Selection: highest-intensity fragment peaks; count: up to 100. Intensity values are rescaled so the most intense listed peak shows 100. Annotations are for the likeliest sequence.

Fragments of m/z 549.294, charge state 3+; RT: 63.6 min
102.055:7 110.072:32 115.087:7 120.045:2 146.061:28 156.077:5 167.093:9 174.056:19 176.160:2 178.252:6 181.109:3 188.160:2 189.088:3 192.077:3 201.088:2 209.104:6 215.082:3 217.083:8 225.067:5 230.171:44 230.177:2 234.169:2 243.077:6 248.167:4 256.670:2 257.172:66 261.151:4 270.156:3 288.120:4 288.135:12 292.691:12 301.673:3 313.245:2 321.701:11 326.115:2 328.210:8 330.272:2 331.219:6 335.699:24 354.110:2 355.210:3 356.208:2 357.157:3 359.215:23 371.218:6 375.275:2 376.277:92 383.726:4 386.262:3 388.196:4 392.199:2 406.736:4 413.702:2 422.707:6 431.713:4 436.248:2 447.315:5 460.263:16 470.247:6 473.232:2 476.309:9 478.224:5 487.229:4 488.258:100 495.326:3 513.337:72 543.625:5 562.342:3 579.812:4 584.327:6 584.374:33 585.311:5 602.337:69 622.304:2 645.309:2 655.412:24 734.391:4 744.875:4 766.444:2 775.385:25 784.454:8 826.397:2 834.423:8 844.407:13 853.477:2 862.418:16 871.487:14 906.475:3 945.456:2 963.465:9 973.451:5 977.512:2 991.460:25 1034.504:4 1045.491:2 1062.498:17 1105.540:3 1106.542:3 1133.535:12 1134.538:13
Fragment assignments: 376.277 = y1 +K[+229.1629], 513.337 = y2 +H, 257.172 = y2++, 584.374 = y3 +A, 292.691 = y3++, 655.412 = y4 +A, 328.210 = y4++, 784.454 = y5 +E, 871.487 = y6 +S, 436.248 = y6++, 579.812 = y8++ +PW[+3.9949], 359.215 = b1 +[+229.1629]-E, 488.258 = b2 +E, 585.311 = b3 +P, 775.385 = b4 +W[+3.9949], 862.418 = b5 +S, 991.460 = b6 +E, 1062.498 = b7 +A, 1133.535 = b8 +A, 495.326 = y2-H2O, 766.444 = y5-H2O, 383.726 = y5-H2O++, 853.477 = y6-H2O, 470.247 = b2-H2O, 844.407 = b5-H2O, 973.451 = b6-H2O, 331.219 = a1, 460.263 = a2, 834.423 = a5, 963.465 = a6, 1034.504 = a7, 1105.540 = a8, 181.109 = AH-CO internal, 189.088 = SE-CO internal, 201.088 = EA internal, 209.104 = AH internal, 217.083 = SE internal, 288.120 = SEA internal, 288.135 = PW[+3.9949] internal, 102.055 = immonium E, 110.072 = immonium H, 230.171 = cleaved tag, 1106.542 = a8 M+1, 1134.538 = b8 M+1
Peptide: [+229.1629]-EEPW[+3.9949]SEAAHK[+229.1629] (prob. 90%)
Formula: C67[13C]8H114N16[15N]2O23 | Calculated monoisotopic mass: 1644.8513 Da | Share of listed intensity explained: 70% | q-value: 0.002 | From protein: Cell divisionFtsK/SpoIIIE (Dhaf_2954, B8FYQ4) | Taxon: Desulfitobacterium hafniense | Order not fixed by the main ion series: none

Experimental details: Sampled organism(s): Desulfitobacterium hafniense DCB-2. Conditions of this sample: strain: DCB-2; material: cells; extract: OFF-Gel peptide fraction; fraction: 03. The enzyme used for digestion was trypsin. Setup: Orbitrap Fusion Lumos, HCD.